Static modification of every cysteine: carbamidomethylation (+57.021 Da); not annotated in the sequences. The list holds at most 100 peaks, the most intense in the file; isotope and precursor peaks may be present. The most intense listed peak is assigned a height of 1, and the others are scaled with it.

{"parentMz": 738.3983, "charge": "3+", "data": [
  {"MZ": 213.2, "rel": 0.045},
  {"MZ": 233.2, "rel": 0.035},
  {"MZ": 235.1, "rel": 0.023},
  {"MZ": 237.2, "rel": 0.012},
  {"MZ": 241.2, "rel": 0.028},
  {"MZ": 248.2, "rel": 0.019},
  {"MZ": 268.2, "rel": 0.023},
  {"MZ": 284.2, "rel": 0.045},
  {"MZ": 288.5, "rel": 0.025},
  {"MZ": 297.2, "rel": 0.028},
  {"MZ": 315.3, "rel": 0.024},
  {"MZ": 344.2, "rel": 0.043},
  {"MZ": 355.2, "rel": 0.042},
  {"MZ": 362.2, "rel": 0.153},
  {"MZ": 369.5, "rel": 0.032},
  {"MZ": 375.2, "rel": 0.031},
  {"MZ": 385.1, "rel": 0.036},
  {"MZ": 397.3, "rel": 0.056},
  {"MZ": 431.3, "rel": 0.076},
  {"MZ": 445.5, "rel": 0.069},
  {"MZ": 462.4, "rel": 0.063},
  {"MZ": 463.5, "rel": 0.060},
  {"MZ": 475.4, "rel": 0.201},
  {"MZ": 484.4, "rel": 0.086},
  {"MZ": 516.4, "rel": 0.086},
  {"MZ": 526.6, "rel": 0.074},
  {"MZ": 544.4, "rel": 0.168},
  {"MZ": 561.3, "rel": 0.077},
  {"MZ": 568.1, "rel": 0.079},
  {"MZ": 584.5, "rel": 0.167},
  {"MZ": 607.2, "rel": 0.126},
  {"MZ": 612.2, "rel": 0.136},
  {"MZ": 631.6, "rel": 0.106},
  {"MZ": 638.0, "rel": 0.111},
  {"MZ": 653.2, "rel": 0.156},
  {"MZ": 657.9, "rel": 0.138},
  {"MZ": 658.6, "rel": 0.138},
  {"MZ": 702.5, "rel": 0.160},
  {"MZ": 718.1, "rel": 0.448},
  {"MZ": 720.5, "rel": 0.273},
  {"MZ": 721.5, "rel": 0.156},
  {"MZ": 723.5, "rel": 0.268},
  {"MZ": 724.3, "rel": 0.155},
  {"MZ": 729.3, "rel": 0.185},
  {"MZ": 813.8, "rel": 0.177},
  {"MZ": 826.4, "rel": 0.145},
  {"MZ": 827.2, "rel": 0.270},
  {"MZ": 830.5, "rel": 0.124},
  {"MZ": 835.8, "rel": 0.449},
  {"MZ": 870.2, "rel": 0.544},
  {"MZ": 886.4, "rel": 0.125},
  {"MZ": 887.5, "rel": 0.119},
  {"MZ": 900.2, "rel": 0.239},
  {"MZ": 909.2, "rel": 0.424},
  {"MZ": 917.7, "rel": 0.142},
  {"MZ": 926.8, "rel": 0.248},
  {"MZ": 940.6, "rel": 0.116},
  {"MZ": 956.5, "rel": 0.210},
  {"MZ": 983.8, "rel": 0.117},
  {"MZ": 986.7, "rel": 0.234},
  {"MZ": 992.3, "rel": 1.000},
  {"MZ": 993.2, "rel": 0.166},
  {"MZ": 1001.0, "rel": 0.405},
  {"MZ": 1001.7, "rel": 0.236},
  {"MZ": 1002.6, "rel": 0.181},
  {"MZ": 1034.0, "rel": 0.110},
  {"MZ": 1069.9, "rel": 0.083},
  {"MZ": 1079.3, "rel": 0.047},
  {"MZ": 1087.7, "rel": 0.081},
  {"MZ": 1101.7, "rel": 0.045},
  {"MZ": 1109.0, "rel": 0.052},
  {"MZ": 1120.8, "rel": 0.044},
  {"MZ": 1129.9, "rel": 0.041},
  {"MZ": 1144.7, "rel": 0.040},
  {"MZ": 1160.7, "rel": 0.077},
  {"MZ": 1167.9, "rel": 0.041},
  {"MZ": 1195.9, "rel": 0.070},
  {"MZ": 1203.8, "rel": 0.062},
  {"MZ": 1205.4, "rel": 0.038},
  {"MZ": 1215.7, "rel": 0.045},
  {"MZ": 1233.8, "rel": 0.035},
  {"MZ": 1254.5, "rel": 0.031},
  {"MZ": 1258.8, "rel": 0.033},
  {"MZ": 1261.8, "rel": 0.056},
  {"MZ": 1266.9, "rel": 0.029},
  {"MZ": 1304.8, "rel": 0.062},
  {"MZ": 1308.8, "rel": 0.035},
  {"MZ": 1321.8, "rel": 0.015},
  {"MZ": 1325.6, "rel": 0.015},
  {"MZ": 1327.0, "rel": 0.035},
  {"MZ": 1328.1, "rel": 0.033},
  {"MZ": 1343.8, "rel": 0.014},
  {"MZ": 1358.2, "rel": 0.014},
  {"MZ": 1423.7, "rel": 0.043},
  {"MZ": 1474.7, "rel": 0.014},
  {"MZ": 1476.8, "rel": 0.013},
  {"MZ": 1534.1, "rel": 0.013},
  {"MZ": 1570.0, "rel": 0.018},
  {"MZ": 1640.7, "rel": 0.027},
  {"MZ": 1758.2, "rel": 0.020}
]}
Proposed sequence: IVALFPEAVEGQENQLLNTK, very high, 99%
Modifications: none
Precursor error: -0.4 ppm
Cleavages seen: 14 of 19
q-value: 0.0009
Source protein: Formate dehydrogenase (NWMN_0121, A0A0H3KDH5)
Protein positions: 3-22
Precursor neutral mass: 2212.173 Da
Residues whose order the peaks leave open: I1-V2, P6-V9, N14-Q15
Fragment assignments: 213.2 b2 | 248.2 y2 | 284.2 b3 | 344.2 y3-H2O | 362.2 y3 | 397.3 b4 | 475.4 y4 | 516.4 a5 | 544.4 b5 or y9++ | 813.8 b15++ | 826.4 y15-H2O++ | 830.5 y7 | 835.8 y15++ | 870.2 b16++ | 909.2 y16++ | 917.7 b17-H2O++ | 926.8 b17++ | 940.6 b9 | 956.5 y17-H2O++ | 983.8 b18++ | 992.3 y18-H2O++ | 1001.0 y18++ | 1034.0 b19++ | 1087.7 y9 | 1144.7 y10 | 1254.5 b12

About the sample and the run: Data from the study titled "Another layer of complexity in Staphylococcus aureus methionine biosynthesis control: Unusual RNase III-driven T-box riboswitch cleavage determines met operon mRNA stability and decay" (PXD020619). This one is from Staphylococcus aureus subsp. aureus str. Newman. Recorded for this sample: strain: Newman; material: cells; medium: chemically defined medium without methionine; treatment: methionine addition after methionine deprivation; dose: 10 mM methionine. Cleaved with trypsin. MS2 resolution: low (0.5 m/z tolerance).